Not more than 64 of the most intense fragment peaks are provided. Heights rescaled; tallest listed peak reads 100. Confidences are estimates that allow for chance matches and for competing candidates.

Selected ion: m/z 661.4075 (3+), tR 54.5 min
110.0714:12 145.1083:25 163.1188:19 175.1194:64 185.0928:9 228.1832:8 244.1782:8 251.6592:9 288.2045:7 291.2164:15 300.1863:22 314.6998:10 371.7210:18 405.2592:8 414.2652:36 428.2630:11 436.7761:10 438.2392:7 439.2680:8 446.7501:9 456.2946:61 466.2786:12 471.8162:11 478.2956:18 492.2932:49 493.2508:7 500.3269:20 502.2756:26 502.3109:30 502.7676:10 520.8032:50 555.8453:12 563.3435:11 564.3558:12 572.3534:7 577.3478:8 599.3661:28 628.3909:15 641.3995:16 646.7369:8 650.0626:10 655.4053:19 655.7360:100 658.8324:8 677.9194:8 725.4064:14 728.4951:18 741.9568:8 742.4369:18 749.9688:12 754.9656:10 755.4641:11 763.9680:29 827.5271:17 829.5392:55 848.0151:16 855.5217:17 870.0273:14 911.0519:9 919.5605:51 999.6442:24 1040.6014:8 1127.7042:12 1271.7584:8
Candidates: {"[iTRAQ4plex]-VLRDNIQGITK[iTRAQ4plex]PAIR": "near certain, 99%"}
Modified residues: an iTRAQ 4-plex tag on the N-terminus and an iTRAQ 4-plex tag on K11
Chemical formula: C82[13C]6H156N26[15N]2O23
Error: -1.7 ppm
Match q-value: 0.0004
Protein: Histone H4 (H4C1, P62805)
Location: 22-36
Protein's organism: Homo sapiens
Fragment ions: [(175.12, "y1"), (288.20, "y2"), (456.29, "y4"), (728.50, "y5"), (829.54, "y6"), (471.82, "y7++"), (999.64, "y8"), (500.33, "y8++"), (1127.70, "y9"), (564.36, "y9++"), (677.92, "y11++"), (870.03, "y14++"), (244.18, "b1"), (628.39, "b4"), (314.70, "b4++"), (742.44, "b5"), (371.72, "b5++"), (855.52, "b6"), (428.26, "b6++"), (492.29, "b7++"), (1040.60, "b8"), (520.80, "b8++"), (577.35, "b9++"), (763.97, "b11++"), (848.02, "b13++"), (439.27, "y4-NH3"), (555.85, "y9-NH3++"), (725.41, "b5-NH3"), (754.97, "b11-H2O++"), (827.53, "a6"), (655.41, "prec-H2O+++"), (655.74, "prec-NH3+++"), (145.11, "intact tag"), (755.46, "b11-H2O++ isotope")]

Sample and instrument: Sample from Homo sapiens. iTRAQ 4-plex labelled peptides from HCT116 clones, SCX fractionation, reversed-phase LC-MS/MS on LTQ Orbitrap Velos with HCD (and CID) fragmentation. The sample: strain: HCT116; material: cells; health: colorectal cancer; itraq mix: metastatic clone (116, 117) vs non-metastatic parent clone (114, 115). Proteins were digested with trypsin. Spectrometer: LTQ Orbitrap Velos.